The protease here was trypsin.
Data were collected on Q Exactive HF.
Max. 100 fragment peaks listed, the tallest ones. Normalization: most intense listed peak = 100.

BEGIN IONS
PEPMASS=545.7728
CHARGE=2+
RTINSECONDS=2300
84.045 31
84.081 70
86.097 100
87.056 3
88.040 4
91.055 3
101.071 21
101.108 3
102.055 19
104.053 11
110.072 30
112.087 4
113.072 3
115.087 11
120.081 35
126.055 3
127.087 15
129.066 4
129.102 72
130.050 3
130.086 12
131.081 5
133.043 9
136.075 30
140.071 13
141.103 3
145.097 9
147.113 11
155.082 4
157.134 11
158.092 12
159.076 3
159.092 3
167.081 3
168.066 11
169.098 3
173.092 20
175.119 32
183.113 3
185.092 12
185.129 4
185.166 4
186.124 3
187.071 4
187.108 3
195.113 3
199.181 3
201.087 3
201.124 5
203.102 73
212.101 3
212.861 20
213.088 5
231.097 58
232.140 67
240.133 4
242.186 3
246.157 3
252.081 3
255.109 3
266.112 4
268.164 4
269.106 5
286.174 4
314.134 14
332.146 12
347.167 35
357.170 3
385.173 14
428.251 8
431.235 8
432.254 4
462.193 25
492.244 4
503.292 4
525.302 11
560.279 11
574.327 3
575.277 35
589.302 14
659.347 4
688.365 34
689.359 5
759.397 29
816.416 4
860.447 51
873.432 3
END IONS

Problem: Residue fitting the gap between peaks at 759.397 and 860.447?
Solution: Gap: 101.050 | Match: threonine (T) | Residue mass: 101.048

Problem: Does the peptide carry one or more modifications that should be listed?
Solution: No reportable modification.

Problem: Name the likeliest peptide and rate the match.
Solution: TETALLDDGR (prob. 0.99)

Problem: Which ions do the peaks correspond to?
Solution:
m/z 86.097: imm. L/I
m/z 203.102: a2
m/z 232.140: y2
m/z 231.097: b2
m/z 860.447: y8
m/z 575.277: y5
m/z 347.167: y3
m/z 688.365: y6
m/z 175.119: y1
m/z 84.045: imm. E-H2O
m/z 759.397: y7
m/z 462.193: y4
m/z 173.092: int. TA
m/z 102.055: imm. E
m/z 385.173: b4-H2O
m/z 314.134: b3-H2O
m/z 332.146: b3
m/z 158.092: y1-NH3
m/z 157.134: int. AL-CO
m/z 145.097: int. TA-CO
m/z 213.088: b2-H2O
m/z 155.082: int. TA-H2O
m/z 112.087: imm. R-NH3
m/z 88.040: imm. D
m/z 268.164: int. TAL-H2O
m/z 286.174: int. TAL
m/z 185.129: int. AL

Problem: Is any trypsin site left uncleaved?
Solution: No missed sites.